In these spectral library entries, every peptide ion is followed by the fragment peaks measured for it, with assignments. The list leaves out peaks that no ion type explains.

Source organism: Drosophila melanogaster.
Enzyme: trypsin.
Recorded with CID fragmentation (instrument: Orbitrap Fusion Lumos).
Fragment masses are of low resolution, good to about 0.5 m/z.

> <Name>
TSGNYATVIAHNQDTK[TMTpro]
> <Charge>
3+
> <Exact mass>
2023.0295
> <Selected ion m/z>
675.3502
MZ	rel. int.	ion
360.24	4	b4
451.34	6	y1
552.42	10	y2
559.47	26	y7²⁺
577.21	8	b6-NH3
594.33	7	b6
665.49	26	y9²⁺
716.01	57	y10²⁺
737.01	8	b14²⁺
751.56	100	y11²⁺
794.36	5	b8
833.10	33	y12²⁺
918.74	35	y14²⁺
Certainty: 99%